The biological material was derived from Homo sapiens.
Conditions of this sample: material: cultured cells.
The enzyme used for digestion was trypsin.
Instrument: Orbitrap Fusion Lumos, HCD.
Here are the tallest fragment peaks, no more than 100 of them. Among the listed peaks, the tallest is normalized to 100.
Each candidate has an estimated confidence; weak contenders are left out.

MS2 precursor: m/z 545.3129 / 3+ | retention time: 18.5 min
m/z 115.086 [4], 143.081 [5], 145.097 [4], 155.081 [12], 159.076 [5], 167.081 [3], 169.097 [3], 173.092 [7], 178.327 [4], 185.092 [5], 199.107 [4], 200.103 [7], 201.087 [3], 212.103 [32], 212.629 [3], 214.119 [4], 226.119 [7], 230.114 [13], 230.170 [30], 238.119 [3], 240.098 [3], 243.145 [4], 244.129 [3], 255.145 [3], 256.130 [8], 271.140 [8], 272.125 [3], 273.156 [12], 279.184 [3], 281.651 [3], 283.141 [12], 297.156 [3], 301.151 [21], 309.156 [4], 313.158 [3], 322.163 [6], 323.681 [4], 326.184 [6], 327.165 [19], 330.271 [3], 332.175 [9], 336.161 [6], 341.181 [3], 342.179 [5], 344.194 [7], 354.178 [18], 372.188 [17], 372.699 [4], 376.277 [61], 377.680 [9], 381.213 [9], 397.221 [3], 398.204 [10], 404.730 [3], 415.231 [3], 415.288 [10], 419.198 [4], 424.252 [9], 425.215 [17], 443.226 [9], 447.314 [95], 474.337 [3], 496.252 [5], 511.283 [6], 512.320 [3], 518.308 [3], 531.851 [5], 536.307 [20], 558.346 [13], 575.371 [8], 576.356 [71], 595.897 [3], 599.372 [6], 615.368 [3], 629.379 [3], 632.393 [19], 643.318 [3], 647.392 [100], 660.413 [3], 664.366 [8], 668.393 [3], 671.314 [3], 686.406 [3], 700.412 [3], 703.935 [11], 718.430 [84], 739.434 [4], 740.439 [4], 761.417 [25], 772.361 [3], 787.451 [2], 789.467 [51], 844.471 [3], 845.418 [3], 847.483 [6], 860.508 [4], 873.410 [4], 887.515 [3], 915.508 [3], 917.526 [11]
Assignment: K[TMT6plex]GPSSTGASGQAK[TMT6plex] 50%; [TMT6plex]-KGPSSTGASGQAK[TMT6plex] 45%
The site of the modification is ambiguous.
From protein: SAFB-like transcription modulator (SLTM, Q9NWH9)
Position in protein: 340-352
Species: Homo sapiens
Measured neutral mass: 1632.917 Da
Labelled peaks under the best match: 212.10 internal TGA-H2O, 230.11 internal TGA, 230.17 intact tag, 272.13 internal PSS, 330.27 a1+, 376.28 y1+, 415.29 b2+, 447.31 y2+, 558.35 y3-NH3+, 575.37 y3+, 599.37 b4+, 615.37 y4-NH3+, 632.39 y4+, 668.39 b5-H2O+, 686.41 b5+, 787.45 b6+, 844.47 b7+, 847.48 y7+, 887.52 a8+, 915.51 b8+